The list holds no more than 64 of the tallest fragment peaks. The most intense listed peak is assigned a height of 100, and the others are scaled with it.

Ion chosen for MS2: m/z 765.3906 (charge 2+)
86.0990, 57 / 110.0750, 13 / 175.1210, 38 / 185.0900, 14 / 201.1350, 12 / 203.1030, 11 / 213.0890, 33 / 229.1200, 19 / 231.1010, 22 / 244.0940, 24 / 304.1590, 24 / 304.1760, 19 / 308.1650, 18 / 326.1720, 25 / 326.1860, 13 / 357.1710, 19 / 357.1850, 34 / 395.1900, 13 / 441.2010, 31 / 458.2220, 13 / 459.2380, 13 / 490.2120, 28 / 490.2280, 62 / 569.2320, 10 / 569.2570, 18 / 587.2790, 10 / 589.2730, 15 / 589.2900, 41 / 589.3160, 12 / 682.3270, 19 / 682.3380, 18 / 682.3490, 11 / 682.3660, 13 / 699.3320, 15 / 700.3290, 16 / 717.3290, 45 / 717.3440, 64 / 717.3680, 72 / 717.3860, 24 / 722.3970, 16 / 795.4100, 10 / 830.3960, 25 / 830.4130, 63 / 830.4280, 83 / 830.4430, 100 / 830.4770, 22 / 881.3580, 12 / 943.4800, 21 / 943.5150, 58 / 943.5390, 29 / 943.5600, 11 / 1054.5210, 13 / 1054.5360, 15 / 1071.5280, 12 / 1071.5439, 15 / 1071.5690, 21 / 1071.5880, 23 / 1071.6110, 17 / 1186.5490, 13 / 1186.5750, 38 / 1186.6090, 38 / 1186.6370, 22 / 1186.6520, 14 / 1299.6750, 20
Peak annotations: y7 830.4430, y6 717.3440, y4 490.2280, y8 943.5150, immonium L/I 86.0990, y5 589.2900, y10 1186.6090, y1 175.1210, b2-H2O 213.0890, b4-H2O 441.2010, b3-H2O 326.1720, y2 304.1590, int DQ 244.0940, y9 1071.5880, b2 231.1010, y11 1299.6750, int LD 229.1200, b6-H2O 682.3380, b5-H2O 569.2570, y6-NH3 700.3290, y9-NH3 1054.5360, y6-H2O 699.3320, int TLDQ 458.2220, a2 203.1030, b7-H2O 795.4100
Call: ETLDQLIQVGEER
Est. probability: 99%
Modifications: none
Formula: C64H108N18O25
Precursor error: -4.3 ppm
Intensity explained: 48%
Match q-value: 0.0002
Neutral mass: 1528.767 Da
Order taken from the database: E1-T2, G10-E11

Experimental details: Sample species: Streptomyces globisporus. The sample: material: mycelium; setting: rhizosphere isolate of wild medicinal plants; medium: ISP-4 broth; time: 3 days growth; extract: intracellular proteins, tryptic digest. Digest: trypsin. For these measurements the instrument was TripleTOF 5600.